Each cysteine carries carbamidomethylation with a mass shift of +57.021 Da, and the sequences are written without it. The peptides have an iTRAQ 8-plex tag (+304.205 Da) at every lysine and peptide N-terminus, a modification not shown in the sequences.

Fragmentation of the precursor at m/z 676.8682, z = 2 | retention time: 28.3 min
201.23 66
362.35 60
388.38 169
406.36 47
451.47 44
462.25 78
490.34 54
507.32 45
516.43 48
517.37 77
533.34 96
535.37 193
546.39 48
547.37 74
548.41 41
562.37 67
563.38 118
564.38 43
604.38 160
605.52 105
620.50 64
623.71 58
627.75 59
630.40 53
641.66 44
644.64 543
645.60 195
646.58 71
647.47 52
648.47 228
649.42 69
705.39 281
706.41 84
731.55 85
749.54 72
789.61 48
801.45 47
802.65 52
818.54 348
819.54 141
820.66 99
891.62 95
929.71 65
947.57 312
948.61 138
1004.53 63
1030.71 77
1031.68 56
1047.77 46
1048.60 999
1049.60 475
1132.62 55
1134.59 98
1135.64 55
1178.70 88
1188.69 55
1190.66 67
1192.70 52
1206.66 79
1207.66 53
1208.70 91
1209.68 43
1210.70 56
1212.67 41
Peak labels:
462.25 → y4
533.34 → y5 +A
604.38 → y6 +A
705.39 → y7 +T
818.54 → y8 +L
947.57 → y9 +E
406.36 → b1 +T
535.37 → b2 +E
648.47 → b3 +L
749.54 → b4 +T
891.62 → b6 +AA
1178.70 → b9 +TGE
801.45 → y8-NH3
517.37 → b2-H2O
630.40 → b3-H2O
731.55 → b4-H2O
802.65 → b5-H2O
507.32 → a2
620.50 → a3
649.42 → b3 isotope
706.41 → y7 isotope
819.54 → y8 isotope
948.61 → y9 isotope
Possible peptides:
  TELTAATGER (0.99)
Modifications: only the fixed ones
Matched intensity: 38%
Bond coverage: 7 of 9
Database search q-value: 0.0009
Observed mass: 1351.722 Da
Order taken from the database: T7-E9

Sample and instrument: Species of origin: Rattus rattus. The sample: material: INS-1E insulinoma cells; strain: INS-1E. The proteins underwent trypsin digestion. Instrument and fragmentation method: LTQ Orbitrap Velos, CID. MS2 resolution: low (0.5 m/z tolerance).